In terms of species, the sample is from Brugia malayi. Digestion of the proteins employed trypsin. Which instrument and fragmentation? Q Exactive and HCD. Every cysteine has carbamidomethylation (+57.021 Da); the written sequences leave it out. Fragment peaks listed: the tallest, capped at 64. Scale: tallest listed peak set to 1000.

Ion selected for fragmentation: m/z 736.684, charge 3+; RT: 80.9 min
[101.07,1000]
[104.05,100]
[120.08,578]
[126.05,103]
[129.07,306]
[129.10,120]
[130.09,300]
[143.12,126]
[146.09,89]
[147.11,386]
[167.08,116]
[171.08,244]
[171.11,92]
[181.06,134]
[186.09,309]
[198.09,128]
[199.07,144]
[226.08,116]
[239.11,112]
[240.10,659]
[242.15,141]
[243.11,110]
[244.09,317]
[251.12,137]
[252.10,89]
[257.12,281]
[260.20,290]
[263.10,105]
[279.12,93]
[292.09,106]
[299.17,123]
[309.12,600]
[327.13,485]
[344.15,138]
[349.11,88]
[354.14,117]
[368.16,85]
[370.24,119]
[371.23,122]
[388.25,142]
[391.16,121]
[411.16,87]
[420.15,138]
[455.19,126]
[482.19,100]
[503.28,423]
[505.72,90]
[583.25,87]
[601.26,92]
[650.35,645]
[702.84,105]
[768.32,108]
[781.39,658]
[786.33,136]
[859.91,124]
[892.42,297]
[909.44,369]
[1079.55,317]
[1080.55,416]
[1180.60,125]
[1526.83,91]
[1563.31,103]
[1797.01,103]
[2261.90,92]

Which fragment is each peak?
imm Q = 101.07, imm M = 104.05, imm F = 120.08, y1-H2O = 129.10, y1-NH3 = 130.09, int(GL-CO) = 143.12, y1 = 147.11, int(GL) = 171.11, int(NA) = 186.09, b2-H2O = 199.07, int(LQ) = 242.15, int(QN) = 243.11, int(DQ) = 244.09, int(MF-CO) = 251.12, int(QQ) = 257.12, y2 = 260.20, int(FD) = 263.10, int(MF) = 279.12, int(GLQ) = 299.17, b3-H2O = 327.13, int(SQQ) = 344.15, y3-H2O = 370.24, y3-NH3 = 371.23, y3 = 388.25, int(FDQ) = 391.16, b4-H2O = 455.19, y4 = 503.28, b5-H2O = 583.25, b5 = 601.26, y5 = 650.35, y12-H2O^2 = 702.84, b7-H2O = 768.32, y6 = 781.39, b7 = 786.33, y15-NH3^2 = 859.91, y7-NH3 = 892.42, y7 = 909.44, y9 = 1079.55, y9+i = 1080.55, y10 = 1180.60

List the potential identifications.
{"ESQQQNANQTGLQMFDQLK": "almost certain, 99%"}

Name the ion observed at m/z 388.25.
m/z 388.25 = y3; the last 3 residues (QLK), charge 1+.

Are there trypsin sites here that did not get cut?
No, none.